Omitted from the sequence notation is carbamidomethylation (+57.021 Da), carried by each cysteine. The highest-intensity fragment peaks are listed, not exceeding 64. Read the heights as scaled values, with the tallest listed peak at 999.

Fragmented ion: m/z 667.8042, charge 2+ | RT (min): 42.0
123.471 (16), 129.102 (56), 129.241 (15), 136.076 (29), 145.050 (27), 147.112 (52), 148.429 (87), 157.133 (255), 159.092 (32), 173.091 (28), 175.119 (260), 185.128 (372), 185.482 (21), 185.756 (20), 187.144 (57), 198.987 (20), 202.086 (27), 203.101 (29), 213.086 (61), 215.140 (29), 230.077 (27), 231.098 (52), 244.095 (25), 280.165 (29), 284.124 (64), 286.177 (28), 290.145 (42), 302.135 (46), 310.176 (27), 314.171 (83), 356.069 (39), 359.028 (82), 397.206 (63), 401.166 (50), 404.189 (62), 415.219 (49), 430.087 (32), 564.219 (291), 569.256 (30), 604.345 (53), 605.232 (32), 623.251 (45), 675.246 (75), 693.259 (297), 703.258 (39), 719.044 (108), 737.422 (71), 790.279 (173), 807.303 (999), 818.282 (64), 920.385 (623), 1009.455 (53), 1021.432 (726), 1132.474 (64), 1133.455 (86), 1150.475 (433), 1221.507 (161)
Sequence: LAETLNECNDR
Posterior probability: 99%
Other candidates: none close
Modified residues: only the fixed ones | Chemical formula: C52H87N17O22S | Calculated mass: 1333.5932 Da | Precursor error: +0.5 ppm | Cleavages seen: 10 of 10 | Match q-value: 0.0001 | Protein match: Ubiquinol-cytochrome C reductase hinge domain-containing protein (g.6446, A0A1B6ETM6) | Protein positions: 117-127 | Order taken from the database: none
Fragment ions: 175.119 (y1), 290.145 (y2), 404.189 (y3), 564.219 (y4), 693.259 (y5), 807.303 (y6), 920.385 (y7), 1021.432 (y8), 1150.475 (y9), 1221.507 (y10), 185.128 (b2), 314.171 (b3), 415.219 (b4), 675.246 (y5-H2O), 790.279 (y6-NH3), 1132.474 (y9-H2O), 1133.455 (y9-NH3), 397.206 (b4-H2O), 157.133 (a2), 286.177 (a3), 187.144 (int(TL-CO)), 203.101 (int(ET-CO)), 213.086 (int(ET-H2O)), 215.140 (int(TL)), 230.077 (int(ND)), 231.098 (int(ET)), 284.124 (int(AET-H2O)), 302.135 (int(AET))

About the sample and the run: Recorded for this sample: organism: Cuerna striata; material: spermatostyles (pooled from several males); extract: SDS-PAGE gel slice, in-gel tryptic digest; fraction: gel slice 3. The protease here was trypsin. The spectra were recorded on Orbitrap Fusion Lumos.